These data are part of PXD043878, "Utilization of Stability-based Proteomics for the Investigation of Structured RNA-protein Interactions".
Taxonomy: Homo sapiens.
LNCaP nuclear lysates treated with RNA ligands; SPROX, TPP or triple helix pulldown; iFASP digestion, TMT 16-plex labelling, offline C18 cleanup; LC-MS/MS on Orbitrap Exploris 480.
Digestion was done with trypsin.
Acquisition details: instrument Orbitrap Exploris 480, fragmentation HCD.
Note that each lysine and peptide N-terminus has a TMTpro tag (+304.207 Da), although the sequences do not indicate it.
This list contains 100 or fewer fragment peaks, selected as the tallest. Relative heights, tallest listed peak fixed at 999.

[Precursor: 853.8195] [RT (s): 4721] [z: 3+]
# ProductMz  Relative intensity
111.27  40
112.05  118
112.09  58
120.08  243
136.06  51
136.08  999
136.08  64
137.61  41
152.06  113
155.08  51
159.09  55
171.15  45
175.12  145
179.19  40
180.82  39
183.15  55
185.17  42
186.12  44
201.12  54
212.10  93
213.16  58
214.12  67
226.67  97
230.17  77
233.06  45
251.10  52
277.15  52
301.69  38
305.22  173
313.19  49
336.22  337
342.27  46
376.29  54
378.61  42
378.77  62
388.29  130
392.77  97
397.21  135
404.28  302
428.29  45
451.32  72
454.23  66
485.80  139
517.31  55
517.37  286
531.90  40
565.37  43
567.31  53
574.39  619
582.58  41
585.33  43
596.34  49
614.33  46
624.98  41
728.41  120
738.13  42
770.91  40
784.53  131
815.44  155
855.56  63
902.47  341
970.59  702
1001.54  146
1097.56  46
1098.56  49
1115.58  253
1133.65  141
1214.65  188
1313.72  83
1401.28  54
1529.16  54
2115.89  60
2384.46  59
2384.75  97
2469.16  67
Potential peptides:
1) VLGPLADYLVVNVSSPNTAGLR - very high, 99%
Mods: only the fixed ones
Calculated monoisotopic mass: 2558.4393 Da
Error: -1.0 ppm
Share of listed intensity explained: 65%
Cleavages seen: 16 of 21
Organism: Homo sapiens
Neutral mass: 2558.437 Da
Peaks accounted for: 175.12 (y1) | 517.31 (y5) | 728.41 (y7) | 815.44 (y8) | 902.47 (y9) | 1001.54 (y10) | 1115.58 (y11) | 1214.65 (y12) | 1313.72 (y13) | 404.28 (b1) | 517.37 (b2) | 574.39 (b3) | 784.53 (b5) | 855.56 (b6) | 970.59 (b7) | 1133.65 (b8) | 614.33 (y6-NH3) | 1098.56 (y11-NH3) | 376.29 (a1) | 155.08 (int(GP)) | 185.17 (int(LV-CO)) | 186.12 (int(VN-CO)) | 212.10 (int(PN)) | 213.16 (int(LV)) | 214.12 (int(VN)) | 277.15 (int(YL)) | 313.19 (int(VVN)) | 397.21 (int(PLAD)) | 112.09 (Imm-R-NH3) | 136.08 (Imm-Y) | 305.22 (whole tag)